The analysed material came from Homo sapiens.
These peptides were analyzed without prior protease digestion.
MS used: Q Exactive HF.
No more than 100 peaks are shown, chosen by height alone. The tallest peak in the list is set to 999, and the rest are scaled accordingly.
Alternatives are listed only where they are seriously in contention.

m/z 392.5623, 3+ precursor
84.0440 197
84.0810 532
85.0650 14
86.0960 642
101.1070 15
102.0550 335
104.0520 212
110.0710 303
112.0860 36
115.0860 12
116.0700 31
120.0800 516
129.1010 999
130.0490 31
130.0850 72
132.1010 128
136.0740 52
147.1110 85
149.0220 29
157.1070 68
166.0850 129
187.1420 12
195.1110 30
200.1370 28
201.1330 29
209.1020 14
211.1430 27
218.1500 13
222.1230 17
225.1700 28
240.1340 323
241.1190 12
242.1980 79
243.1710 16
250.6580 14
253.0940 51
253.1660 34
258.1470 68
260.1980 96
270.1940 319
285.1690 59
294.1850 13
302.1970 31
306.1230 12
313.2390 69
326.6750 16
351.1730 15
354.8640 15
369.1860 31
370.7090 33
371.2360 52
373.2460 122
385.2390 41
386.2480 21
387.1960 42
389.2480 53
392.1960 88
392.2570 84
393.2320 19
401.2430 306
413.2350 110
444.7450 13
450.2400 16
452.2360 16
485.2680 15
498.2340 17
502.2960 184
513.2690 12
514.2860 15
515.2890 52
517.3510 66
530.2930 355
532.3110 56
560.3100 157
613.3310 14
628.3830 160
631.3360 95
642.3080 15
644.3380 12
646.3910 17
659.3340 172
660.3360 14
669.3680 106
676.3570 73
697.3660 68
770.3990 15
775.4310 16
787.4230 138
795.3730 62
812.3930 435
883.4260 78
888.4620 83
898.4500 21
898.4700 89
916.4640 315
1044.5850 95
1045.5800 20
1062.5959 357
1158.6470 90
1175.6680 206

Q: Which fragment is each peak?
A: 132.1010: y1 | 260.1980: y2 | 389.2480: y3 | 517.3510: y4 | 646.3910: y5 | 775.4310: y6 | 270.1940: b2 | 401.2430: b3 | 530.2930: b4 | 659.3340: b5 | 787.4230: b6 | 916.4640: b7 | 1044.5850: b8 | 243.1710: y2-NH3 | 371.2360: y3-H2O | 250.6580: y4-NH3(2+) | 628.3830: y5-H2O | 888.4620: y7-H2O | 444.7450: y7-H2O(2+) | 253.1660: b2-NH3 | 513.2690: b4-NH3 | 642.3080: b5-NH3 | 770.3990: b6-NH3 | 898.4500: b7-H2O | 450.2400: b7-NH3(2+) | 514.2860: b8-NH3(2+) | 242.1980: a2 | 373.2460: a3 | 502.2960: a4 | 631.3360: a5 | 1175.6680: precursor | 369.1860: internal EEK-H2O | 386.2480: internal KEK | 387.1960: internal EEK | 515.2890: internal EKEK | 84.0440: imm E-H2O | 84.0810: imm K-NH3 | 86.0960: imm L/I | 101.1070: imm K | 102.0550: imm E | 104.0520: imm M | 112.0860: imm R-NH3 | 660.3360: b5 M+1 | 1045.5800: b8 M+1

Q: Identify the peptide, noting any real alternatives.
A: RLMEEKEKL
Estimated confidence: confident, 99%

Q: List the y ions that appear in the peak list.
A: y1, y2, y3, y4, y5 and y6.

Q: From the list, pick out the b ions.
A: b2, b3, b4, b5, b6, b7 and b8.

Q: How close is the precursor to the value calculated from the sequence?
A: The error is +23.0 ppm, given a calculated m/z of 392.5533.